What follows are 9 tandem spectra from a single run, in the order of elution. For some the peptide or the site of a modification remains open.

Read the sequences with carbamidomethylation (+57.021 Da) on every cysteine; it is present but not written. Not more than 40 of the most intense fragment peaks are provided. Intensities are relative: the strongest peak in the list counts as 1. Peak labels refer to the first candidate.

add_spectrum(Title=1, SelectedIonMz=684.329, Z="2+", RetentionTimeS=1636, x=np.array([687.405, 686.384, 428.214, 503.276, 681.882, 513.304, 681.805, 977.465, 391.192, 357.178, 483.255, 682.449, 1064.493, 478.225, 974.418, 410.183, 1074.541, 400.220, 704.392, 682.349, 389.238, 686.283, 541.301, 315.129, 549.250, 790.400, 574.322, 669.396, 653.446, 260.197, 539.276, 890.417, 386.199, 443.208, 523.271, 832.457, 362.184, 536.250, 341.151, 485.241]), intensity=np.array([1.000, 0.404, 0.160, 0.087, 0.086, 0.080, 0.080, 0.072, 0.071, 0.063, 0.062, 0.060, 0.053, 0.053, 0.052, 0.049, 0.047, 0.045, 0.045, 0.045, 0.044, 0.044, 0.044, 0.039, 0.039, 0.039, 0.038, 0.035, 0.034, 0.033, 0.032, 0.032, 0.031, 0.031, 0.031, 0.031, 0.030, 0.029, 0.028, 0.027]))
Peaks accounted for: 890.417 = y8 | 1064.493 = y10 | 391.192 = b4 | 478.225 = b5 | 977.465 = b10
Match: GFVSSGQNLSESR (strong)

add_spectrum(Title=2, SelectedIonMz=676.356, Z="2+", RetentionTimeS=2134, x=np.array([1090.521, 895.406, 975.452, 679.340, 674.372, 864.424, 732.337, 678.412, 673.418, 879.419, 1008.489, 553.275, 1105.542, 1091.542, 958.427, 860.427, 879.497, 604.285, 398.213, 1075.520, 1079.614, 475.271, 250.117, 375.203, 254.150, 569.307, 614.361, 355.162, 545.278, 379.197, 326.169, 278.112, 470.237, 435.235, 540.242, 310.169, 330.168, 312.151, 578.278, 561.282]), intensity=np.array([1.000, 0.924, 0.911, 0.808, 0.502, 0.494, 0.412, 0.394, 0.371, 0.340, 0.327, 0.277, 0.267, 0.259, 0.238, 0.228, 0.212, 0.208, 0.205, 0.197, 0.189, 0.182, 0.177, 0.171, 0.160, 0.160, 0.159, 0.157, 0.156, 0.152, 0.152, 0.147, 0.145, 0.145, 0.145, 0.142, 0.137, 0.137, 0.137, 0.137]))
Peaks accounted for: 435.235 = y3 | 864.424 = y7 | 1091.542 = y9 | 375.203 = b3 | 674.372 = y5-H2O
Match: FLNLGDEKPYR (strong)

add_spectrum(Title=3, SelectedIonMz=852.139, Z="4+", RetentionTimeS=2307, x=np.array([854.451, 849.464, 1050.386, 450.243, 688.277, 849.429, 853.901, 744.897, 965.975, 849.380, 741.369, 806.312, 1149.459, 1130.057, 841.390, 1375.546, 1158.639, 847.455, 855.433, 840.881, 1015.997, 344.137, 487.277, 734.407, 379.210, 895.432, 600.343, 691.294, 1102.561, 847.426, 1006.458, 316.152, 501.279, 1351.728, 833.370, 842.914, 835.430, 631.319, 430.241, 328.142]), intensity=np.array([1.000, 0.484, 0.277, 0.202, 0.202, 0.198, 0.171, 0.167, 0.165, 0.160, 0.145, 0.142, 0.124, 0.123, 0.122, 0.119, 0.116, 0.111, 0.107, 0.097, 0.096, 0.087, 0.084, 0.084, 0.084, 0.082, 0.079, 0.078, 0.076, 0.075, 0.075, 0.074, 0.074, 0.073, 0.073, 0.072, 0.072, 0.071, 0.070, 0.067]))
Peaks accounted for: 691.294 = y6 | 806.312 = y7 | 1050.386 = y9 | 1149.459 = y10 | 1375.546 = y12 | 688.277 = y12++ | 379.210 = b3 | 450.243 = b4 | 1015.997 = b18++
Match: LQHAPSVPFQERPPDTETPEVDEDQEDGDK (weak)

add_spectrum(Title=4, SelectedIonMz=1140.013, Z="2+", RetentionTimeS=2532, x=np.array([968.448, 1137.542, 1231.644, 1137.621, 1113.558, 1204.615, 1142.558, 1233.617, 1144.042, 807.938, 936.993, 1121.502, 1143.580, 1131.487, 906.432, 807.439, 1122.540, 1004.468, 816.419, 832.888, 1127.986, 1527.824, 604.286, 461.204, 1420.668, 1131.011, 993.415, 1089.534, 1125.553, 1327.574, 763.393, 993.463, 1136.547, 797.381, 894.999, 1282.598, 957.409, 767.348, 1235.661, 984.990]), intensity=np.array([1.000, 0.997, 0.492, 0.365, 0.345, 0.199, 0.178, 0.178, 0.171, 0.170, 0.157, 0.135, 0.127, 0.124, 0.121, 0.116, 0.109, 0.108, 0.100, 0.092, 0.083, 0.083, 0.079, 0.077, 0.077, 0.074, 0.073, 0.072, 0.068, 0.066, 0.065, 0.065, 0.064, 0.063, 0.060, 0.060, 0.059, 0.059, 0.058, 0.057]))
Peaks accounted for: 604.286 = y4 | 767.348 = y5 | 1131.011 = precursor-H2O++ | 1131.487 = precursor-NH3++
Match: VTVNCFGGSQEVSFYHEYR (weak)

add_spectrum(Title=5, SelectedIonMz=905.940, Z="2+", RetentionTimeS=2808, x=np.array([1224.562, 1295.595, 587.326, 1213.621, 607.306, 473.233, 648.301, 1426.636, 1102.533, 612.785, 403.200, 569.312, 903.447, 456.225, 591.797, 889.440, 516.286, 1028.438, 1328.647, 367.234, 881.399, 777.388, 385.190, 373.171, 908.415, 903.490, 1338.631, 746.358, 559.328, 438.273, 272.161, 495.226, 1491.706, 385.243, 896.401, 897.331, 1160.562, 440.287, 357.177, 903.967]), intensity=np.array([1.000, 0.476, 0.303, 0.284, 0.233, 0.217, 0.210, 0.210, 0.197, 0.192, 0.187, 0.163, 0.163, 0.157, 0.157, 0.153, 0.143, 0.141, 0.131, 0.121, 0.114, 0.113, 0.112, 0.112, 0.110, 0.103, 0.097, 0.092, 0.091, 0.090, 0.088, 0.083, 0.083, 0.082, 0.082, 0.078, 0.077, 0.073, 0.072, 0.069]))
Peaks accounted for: 495.226 = y4 | 881.399 = y8 | 1028.438 = y9 | 1224.562 = y11 | 612.785 = y11++ | 1295.595 = y12 | 648.301 = y12++ | 1426.636 = y13 | 272.161 = b3 | 385.243 = b4 | 516.286 = b5 | 587.326 = b6 | 1160.562 = y11-CH4SO | 367.234 = b4-H2O | 569.312 = b6-H2O | 559.328 = a6 | 403.200 = internal SLMA
Match: AISLMAPVM[Oxidation]GSEITCSK (strong)

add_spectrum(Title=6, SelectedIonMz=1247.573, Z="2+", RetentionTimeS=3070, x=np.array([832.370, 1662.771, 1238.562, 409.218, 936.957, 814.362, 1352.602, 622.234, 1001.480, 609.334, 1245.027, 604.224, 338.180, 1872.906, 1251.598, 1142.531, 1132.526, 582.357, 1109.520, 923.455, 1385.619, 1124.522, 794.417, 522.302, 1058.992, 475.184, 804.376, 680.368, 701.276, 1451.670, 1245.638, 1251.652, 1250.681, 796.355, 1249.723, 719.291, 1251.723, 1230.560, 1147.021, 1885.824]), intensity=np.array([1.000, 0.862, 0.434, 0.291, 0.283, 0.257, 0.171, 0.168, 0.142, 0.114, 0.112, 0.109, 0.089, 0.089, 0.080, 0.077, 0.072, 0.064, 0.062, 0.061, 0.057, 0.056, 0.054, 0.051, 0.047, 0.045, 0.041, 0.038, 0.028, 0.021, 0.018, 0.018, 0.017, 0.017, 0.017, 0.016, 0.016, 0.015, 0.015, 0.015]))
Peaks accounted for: 338.180 = y2 | 409.218 = y3 | 522.302 = y4 | 609.334 = y5 | 680.368 = y6 | 794.417 = y7 | 923.455 = y8 | 1109.520 = y10 | 1238.562 = y11 | 1352.602 = y12 | 1451.670 = y13 | 1662.771 = y15 | 1872.906 = y17 | 936.957 = y17++ | 1001.480 = y18++ | 1058.992 = y19++ | 1132.526 = y20++ | 622.234 = b5 | 719.291 = b6 | 832.370 = b7 | 1142.531 = b10 | 1385.619 = b12 | 475.184 = b4-H2O | 604.224 = b5-H2O | 701.276 = b6-H2O | 814.362 = b7-H2O | 1124.522 = b10-H2O | 804.376 = a7
Match: ETFDEPIPNVNEGEENASIAYR (very strong)

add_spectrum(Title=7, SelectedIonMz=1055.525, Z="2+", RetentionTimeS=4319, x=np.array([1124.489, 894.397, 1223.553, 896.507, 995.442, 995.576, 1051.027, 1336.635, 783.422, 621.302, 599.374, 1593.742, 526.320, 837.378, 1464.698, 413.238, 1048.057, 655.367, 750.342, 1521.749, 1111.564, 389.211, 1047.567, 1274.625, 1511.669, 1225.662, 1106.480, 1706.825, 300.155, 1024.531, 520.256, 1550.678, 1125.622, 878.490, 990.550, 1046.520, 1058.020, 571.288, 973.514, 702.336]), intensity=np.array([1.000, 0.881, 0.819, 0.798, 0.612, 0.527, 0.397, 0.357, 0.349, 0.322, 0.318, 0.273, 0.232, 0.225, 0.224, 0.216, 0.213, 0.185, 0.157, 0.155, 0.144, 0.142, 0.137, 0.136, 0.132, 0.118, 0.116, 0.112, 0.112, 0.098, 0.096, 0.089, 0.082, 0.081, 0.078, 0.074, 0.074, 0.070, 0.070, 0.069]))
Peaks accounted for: 599.374 = y5 | 990.550 = y8 | 1047.567 = y9 | 1521.749 = y13 | 1511.669 = b13 | 973.514 = y8-NH3 | 571.288 = b5-H2O | 1046.520 = precursor-H2O++
Match: M[Oxidation]LQTVDDMLGYDIPELLK (weak)

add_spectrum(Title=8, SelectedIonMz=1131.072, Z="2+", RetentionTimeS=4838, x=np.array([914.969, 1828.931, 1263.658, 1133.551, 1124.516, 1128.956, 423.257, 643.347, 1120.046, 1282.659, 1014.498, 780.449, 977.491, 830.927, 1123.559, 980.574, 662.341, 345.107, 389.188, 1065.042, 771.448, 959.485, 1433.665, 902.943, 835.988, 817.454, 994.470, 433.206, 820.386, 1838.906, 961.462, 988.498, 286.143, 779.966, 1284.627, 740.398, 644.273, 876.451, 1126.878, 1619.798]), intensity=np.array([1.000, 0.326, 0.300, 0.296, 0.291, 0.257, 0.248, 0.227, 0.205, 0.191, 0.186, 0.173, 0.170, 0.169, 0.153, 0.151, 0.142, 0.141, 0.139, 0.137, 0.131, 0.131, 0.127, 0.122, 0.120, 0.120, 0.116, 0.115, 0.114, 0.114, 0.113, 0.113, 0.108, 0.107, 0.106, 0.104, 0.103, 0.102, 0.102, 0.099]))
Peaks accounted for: 423.257 = y3 | 1828.931 = y15 | 914.969 = y15++ | 988.498 = y16++ | 286.143 = b3 | 433.206 = b4 | 643.347 = b6 | 1838.906 = b16 | 1065.042 = y18-NH3++
Match: DLGFPLSTFTCNQMLILYK (weak)

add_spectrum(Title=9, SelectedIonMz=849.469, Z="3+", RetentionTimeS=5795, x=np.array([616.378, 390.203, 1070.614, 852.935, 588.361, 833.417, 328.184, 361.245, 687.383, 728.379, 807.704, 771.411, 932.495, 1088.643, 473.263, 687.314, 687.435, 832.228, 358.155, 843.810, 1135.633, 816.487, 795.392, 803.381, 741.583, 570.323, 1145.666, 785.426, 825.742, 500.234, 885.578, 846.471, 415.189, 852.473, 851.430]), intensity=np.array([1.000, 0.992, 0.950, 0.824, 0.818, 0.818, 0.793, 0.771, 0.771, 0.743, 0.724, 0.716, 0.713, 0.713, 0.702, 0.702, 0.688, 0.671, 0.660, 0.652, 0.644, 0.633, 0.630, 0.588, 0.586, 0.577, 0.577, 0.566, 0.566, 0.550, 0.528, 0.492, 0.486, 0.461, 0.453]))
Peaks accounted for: 361.245 = y3 | 588.361 = y5 | 687.435 = y6 | 1088.643 = y10 | 1145.666 = y11 | 687.383 = y13++ | 390.203 = b3 | 616.378 = b5 | 1070.614 = y10-H2O | 843.810 = precursor-NH3+++
Match: LFELLSELVEEVGSTNVVQVITK (strong)

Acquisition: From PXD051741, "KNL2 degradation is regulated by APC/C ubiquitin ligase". The biological source of the sample is Arabidopsis thaliana. Sample conditions: extract: IgG bead affinity purification, in-gel tryptic digest. Enzyme used for proteolysis: trypsin. Mass spectrometer: maXis.